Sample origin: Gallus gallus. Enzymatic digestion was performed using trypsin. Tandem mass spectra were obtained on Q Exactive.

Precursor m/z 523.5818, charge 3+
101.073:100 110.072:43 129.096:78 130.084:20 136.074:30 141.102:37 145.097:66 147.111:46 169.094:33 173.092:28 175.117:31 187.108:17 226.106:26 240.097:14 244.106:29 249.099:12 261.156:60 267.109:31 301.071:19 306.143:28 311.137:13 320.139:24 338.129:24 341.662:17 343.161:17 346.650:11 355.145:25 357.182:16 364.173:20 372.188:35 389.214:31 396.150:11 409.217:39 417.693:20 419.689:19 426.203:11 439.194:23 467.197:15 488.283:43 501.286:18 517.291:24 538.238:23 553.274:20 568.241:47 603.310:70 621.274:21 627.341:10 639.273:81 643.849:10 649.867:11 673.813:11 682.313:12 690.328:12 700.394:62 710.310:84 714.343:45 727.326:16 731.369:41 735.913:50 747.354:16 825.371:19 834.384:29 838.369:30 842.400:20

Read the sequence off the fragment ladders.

Given a precursor m/z of 523.5818 and a charge of 3+, the neutral mass equals 1567.724 Da.

The y ions, taken from the C-terminus, build up from water plus a proton (19.018):
y1 147.111: +128.093 = K
y2 261.156: +114.045 = N
y3 389.214: +128.058 = Q
y4 488.283: +99.069 = V
y5 603.310: +115.027 = D
y6 731.369: +128.059 = Q
From the last y ion to the whole peptide (MH+): 837.36 = a gap that this step does not resolve

b series, reading in from the N-terminus, initial value a proton (1.007):
b2 173.092: +172.085 = a gap that could be A + T
b4 439.194: +266.102 = a gap that could be E + H
b5 568.241: +129.047 = E
b6 639.273: +71.032 = A
b7 710.310: +71.037 = A
b8 838.369: +128.059 = Q

Partial sequence: [172.085 Da][266.102 Da]EAAQQDVQNK.

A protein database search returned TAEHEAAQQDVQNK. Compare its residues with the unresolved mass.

- TA: calculated 172.085, observed 172.085
- EH: calculated 266.102, observed 266.102
The peptide's calculated mass is 1567.723 Da.

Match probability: 99%
Annotated peaks:
110.07	Imm-H
130.08	y1-NH3
145.10	a2
147.11	y1
173.09	b2
249.10	internal EH-H2O
261.16	y2
267.11	internal EH
311.14	b6-H2O(2+)
320.14	b6(2+)
343.16	internal QDV
346.65	b7-H2O(2+)
357.18	y6-H2O(2+)
372.19	y3-NH3
389.21	y3
396.15	internal EHE
419.69	b8(2+)
439.19	b4
488.28	y4
568.24	b5
603.31	y5
639.27	b6
682.31	a7
710.31	b7
714.34	y6-NH3
731.37	y6
838.37	b8
842.40	y7-NH3